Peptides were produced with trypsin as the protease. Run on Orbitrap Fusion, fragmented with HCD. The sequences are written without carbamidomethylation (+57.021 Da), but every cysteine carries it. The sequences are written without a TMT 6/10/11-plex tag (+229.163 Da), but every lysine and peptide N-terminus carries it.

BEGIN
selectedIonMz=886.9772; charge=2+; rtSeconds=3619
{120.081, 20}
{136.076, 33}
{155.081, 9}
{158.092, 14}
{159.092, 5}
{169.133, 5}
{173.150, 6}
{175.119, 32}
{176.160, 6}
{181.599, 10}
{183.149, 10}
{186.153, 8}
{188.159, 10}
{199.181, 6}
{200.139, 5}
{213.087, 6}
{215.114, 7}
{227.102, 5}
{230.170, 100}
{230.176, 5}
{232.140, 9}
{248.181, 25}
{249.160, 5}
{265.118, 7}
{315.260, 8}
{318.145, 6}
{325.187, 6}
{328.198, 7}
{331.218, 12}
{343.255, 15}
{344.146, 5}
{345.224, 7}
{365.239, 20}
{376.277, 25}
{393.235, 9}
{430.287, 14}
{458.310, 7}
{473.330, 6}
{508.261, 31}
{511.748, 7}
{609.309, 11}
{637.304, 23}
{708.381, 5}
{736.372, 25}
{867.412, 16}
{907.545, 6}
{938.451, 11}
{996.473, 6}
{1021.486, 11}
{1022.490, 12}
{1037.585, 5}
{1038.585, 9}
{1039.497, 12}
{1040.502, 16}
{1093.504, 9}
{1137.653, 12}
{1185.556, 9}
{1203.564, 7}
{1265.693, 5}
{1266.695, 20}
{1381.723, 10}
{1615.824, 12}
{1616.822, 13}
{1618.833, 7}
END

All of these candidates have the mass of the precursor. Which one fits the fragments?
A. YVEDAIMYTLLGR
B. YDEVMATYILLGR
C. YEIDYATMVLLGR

Answer: B
Per candidate, the matched b and y ions number 7 for A, 13 for B and 5 for C.

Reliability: 0.99
Fragment annotation: 175.119 -> y1; 232.140 -> y2; 345.224 -> y3; 458.310 -> y4; 1037.585 -> y9; 1265.693 -> y11; 393.235 -> b1; 508.261 -> b2; 637.304 -> b3; 736.372 -> b4; 867.412 -> b5; 938.451 -> b6; 1039.497 -> b7; 158.092 -> y1-NH3; 215.114 -> y2-NH3; 328.198 -> y3-NH3; 1021.486 -> b7-H2O; 365.239 -> a1; 609.309 -> a3; 708.381 -> a4; 344.146 -> internal-DEV; 136.076 -> Imm-Y; 230.170 -> tag ion; 1022.490 -> b7-H2O 13C